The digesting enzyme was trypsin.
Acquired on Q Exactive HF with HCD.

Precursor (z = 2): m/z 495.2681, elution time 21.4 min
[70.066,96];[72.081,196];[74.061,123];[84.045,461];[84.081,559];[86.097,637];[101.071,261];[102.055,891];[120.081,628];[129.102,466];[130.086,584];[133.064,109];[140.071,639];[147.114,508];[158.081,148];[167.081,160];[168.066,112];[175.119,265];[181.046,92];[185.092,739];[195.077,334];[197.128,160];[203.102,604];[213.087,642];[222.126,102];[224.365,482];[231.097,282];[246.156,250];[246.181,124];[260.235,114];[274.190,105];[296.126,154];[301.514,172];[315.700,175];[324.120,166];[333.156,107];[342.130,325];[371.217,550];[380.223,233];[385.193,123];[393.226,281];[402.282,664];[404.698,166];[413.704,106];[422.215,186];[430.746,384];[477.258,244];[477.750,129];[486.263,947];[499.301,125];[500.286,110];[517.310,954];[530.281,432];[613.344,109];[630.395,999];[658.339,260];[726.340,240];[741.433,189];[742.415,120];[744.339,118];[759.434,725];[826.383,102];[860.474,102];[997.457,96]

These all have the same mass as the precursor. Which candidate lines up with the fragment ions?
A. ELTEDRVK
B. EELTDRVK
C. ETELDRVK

C

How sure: 99%
Assignments: 147.11 (y1); 246.18 (y2); 402.28 (y3); 517.31 (y4); 630.40 (y5); 315.70 (y5^2+); 759.43 (y6); 380.22 (y6^2+); 860.47 (y7); 430.75 (y7^2+); 231.10 (b2); 422.22 (b7^2+); 129.10 (y1-18); 130.09 (y1-17); 499.30 (y4-18); 500.29 (y4-17); 741.43 (y6-18); 742.42 (y6-17); 371.22 (y6-18^2+); 213.09 (b2-18); 342.13 (b3-18); 726.34 (b6-18); 413.70 (b7-17^2+); 102.06 (a1); 203.10 (a2); 486.26 (precursor-18^2+); 72.08 (immonium V); 74.06 (immonium T); 84.05 (immonium E-18); 84.08 (immonium K-17); 86.10 (immonium L/I)
Apparently also in the isolation window: FGQQHFAR, charge 2, m/z 495.75; its peaks: 175.12 (y1); 246.16 (y2); 333.16 (b3); 393.23 (y3); 530.28 (y4); 658.34 (y5)